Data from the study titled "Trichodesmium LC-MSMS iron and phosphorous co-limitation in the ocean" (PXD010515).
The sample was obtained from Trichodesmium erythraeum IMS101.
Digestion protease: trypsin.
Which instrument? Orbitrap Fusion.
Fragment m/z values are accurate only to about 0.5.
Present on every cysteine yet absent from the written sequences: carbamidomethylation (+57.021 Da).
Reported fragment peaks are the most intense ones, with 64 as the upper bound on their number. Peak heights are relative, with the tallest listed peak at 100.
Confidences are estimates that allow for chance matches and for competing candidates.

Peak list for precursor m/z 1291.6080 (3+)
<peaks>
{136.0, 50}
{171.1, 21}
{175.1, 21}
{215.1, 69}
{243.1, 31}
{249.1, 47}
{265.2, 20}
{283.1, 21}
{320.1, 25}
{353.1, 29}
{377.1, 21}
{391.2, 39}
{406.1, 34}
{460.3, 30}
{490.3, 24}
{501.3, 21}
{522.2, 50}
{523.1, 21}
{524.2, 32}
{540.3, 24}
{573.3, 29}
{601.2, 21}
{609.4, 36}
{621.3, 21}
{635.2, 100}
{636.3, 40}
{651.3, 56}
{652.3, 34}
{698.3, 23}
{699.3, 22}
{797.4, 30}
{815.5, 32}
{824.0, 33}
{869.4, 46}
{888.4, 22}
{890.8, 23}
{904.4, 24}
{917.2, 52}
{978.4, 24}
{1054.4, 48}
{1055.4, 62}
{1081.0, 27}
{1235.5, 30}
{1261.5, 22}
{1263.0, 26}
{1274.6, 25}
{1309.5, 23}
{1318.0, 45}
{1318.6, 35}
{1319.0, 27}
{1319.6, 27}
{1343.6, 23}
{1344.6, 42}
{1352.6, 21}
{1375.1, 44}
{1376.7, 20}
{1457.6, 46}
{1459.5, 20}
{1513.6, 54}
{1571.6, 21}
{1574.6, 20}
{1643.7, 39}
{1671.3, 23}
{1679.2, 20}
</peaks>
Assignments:
ion	m/z
y1 +R	175.1
y5	635.2
y7 +SF	869.4
y9 +GQ	1054.4
y11 +CE	1343.6
y13 +GI	1513.6
y22^2+	1318.0
y27^3+	1081.0
b2 +EI	243.1
b3 +Y	406.1
b4-H2O	501.3
b9-H2O	978.4
a2	215.1
y22-NH3^2+ or y22-H2O^2+	1309.5
imm Y	136.0
y5 13C	636.3
Peptide: EIYLGGTVYEIPCHQQPVFQGICEGQSFPYAER - 0.90
Modifications: only the fixed ones; Chemical formula: C174H254N44O53S2; Intensity explained: 32%; Cleavages seen: 10 of 32; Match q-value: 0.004; From protein: DegT/DnrJ/EryC1/StrS aminotransferase (Tery_4955, Q10V55); Species: Trichodesmium erythraeum; Neutral mass: 3871.802 Da; Residues whose order the peaks leave open: E1-I2, L4-G6, T7-I11, P12-Q20, G21-I22, C23-E24, G25-Q26, S27-F28, P29-E32